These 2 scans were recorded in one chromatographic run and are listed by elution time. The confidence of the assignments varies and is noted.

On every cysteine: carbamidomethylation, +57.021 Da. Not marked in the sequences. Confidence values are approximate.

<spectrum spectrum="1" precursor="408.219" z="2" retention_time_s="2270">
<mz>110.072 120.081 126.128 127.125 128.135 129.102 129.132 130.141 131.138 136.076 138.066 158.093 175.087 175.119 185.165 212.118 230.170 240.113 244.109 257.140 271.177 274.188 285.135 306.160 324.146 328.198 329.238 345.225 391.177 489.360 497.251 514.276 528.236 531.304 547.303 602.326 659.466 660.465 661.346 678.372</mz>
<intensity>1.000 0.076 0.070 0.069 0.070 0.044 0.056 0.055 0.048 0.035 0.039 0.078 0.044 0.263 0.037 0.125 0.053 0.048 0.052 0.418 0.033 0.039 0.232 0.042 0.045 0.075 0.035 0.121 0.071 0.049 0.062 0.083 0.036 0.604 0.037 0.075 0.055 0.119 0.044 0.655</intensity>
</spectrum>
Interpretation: none found

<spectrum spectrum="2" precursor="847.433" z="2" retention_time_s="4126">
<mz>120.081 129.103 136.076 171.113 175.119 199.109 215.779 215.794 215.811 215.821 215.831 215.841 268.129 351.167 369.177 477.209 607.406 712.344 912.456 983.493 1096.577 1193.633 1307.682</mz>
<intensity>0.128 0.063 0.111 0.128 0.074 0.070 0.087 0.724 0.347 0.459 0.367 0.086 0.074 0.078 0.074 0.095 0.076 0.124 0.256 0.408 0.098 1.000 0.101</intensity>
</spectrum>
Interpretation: none found

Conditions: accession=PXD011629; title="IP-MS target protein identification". Antibody cross-linked to CNBr-activated Sepharose 4B, pull-down from membrane or nuclear extracts; target band excised from Coomassie-stained SDS-PAGE, in-gel digested; LC-MS/MS on Q Exactive or LTQ Orbitrap Velos. The sample: material: SDS-PAGE gel band of immunoprecipitate; treatment: immunoprecipitation with monoclonal antibody; extract: antibody pull-down, in-gel digest. Proteins were proteolysed with trypsin. Frag. method: HCD.